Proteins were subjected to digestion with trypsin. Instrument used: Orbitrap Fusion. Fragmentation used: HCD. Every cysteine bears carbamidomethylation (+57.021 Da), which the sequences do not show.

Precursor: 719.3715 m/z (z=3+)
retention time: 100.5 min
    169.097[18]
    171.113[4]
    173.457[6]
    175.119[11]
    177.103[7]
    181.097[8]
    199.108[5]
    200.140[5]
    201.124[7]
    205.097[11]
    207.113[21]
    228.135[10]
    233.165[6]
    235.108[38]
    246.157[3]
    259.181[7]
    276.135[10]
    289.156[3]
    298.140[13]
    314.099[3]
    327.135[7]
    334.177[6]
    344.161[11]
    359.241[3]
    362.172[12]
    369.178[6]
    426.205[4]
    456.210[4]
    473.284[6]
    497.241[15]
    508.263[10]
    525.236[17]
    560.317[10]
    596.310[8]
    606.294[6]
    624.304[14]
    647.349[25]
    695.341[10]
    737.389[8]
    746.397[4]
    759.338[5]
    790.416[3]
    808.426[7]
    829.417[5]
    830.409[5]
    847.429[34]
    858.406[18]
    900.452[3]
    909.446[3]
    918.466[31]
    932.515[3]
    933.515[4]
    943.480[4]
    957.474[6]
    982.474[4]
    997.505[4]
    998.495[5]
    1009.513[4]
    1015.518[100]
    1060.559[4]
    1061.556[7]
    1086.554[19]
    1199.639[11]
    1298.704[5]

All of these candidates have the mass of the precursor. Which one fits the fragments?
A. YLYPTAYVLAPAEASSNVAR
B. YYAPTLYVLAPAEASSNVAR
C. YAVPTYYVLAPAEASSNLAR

Pick C, YAVPTYYVLAPAEASSNLAR. Per candidate, the matched b and y ions number 2 for A, 3 for B and 18 for C.

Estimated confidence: 99%
Fragment annotation: y1 at 175.119, y2 at 246.157, y3 at 359.241, y4 at 473.284, y5 at 560.317, y6 at 647.349, y8 at 847.429, y9 at 918.466, y10 at 1015.518, y10(2+) at 508.263, y11 at 1086.554, y12 at 1199.639, y13 at 1298.704, b2 at 235.108, b3 at 334.177, b6 at 695.341, b7 at 858.406, b8 at 957.474, y8-H2O at 829.417, y8-NH3 at 830.409, y9-H2O at 900.452, y10-H2O at 997.505, y10-NH3 at 998.495, a2 at 207.113, int. AP at 169.097, int. AV at 171.113, int. PT-H2O at 181.097, int. PT at 199.108, int. NL-CO at 200.140, int. NL at 228.135, int. PAE at 298.140, int. YY at 327.135, int. PTY-H2O at 344.161, int. PTY at 362.172, int. APAE at 369.178, int. YYV at 426.205, int. PAEAS at 456.210, int. PTYY at 525.236, int. PTYYV at 624.304, int. PTYYVL at 737.389